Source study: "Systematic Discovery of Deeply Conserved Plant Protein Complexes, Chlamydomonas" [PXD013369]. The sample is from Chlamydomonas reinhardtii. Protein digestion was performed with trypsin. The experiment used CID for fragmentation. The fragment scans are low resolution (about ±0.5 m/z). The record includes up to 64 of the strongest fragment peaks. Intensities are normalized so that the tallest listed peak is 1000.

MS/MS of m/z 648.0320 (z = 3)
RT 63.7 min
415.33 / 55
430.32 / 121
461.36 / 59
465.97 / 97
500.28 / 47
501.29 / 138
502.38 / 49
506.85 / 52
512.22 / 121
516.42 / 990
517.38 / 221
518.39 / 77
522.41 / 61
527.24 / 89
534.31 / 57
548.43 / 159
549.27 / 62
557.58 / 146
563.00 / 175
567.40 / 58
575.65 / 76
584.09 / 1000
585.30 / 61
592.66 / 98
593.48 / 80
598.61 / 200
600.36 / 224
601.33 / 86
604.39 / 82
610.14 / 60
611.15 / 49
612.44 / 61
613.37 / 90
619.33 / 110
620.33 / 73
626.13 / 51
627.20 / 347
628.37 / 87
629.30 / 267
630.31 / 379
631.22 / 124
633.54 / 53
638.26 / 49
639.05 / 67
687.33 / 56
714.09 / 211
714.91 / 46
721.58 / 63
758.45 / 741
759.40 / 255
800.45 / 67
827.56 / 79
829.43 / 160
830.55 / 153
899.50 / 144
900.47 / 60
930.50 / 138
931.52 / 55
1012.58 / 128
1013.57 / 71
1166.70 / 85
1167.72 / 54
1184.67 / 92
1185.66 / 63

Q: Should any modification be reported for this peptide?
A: None to report.

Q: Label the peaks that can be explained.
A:
y4	516.42
y6 +IE	758.45
y7 +A	829.43
y7++	415.33
y8 +T	930.50
y8++	465.97
y9++ +I	522.41
y13++	721.58
b5	430.32
b6 +A	501.29
b7 +V	600.36
b8 +S	687.33
b9 +L	800.45
b10 +V	899.50
b11 +I	1012.58
b11++	506.85
b12++ +T	557.58
b13 +A	1184.67
b15++ +IE	714.09
y10-H2O++	563.00
b12-H2O++	548.43
b13-H2O	1166.70
b13-H2O++	584.09
b6 M+1	502.38
y4 M+1	517.38
b7 M+1	601.33
y6 M+1	759.40
b10 M+1	900.47
y8 M+1	931.52
b11 M+1	1013.57
b13-H2O M+1	1167.72
b13 M+1	1185.66

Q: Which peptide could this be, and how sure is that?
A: GGPAFAVSLVITAIEPMLR (almost certain, 99%)

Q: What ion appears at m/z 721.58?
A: m/z 721.58 is due to y13++, that is, the last 13 residues (VSLVITAIEPMLR), charge 2+.

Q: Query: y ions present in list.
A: y4, y6, y7, y8, y9 and y13.

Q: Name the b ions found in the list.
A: b5, b6, b7, b8, b9, b10, b11, b12, b13 and b15.

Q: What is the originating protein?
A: Uncharacterized protein (CHLRE_07g319300v5, A0A2K3DIY0), residues 1018 to 1036; the same sequence is also encoded elsewhere (other genes: 1).